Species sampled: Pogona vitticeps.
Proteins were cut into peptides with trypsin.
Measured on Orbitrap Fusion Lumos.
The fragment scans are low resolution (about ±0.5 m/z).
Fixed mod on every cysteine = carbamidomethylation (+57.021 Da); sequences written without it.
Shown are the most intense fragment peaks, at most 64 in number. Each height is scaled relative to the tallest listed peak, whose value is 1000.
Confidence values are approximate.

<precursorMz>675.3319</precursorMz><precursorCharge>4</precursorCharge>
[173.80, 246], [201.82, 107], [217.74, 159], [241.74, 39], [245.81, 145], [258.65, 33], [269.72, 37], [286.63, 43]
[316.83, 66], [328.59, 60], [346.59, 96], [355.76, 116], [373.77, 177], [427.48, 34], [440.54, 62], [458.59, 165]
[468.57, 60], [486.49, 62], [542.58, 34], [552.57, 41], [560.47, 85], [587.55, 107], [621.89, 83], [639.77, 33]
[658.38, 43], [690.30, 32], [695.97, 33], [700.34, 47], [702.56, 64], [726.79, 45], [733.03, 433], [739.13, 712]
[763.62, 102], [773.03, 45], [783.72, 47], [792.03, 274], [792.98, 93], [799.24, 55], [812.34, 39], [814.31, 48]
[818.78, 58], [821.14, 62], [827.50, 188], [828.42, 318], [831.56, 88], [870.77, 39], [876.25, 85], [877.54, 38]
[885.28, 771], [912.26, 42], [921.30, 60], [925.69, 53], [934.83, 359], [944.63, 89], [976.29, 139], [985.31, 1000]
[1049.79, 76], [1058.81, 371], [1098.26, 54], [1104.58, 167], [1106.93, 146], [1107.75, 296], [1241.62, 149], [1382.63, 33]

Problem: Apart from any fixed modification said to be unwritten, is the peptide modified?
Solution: No modification to report.

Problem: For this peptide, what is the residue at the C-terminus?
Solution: Lysine, i.e. K.

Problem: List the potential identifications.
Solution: SLDGIPFTVDAGGNIHCIEDFHRK [99%]

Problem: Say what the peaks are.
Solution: {"486.49": "b_5", "587.55": "b_12^2 or y_4", "763.62": "y_12^2", "792.03": "y_13^2", "827.50": "y_14^2", "831.56": "b_8 or y_6", "885.28": "y_15^2", "934.83": "y_16^2 or b_18^2", "944.63": "y_7", "976.29": "y_17-18^2", "985.31": "y_17^2", "1058.81": "y_18^2", "1104.58": "y_8", "1106.93": "y_19^2", "1241.62": "y_9"}

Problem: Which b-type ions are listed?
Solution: b5.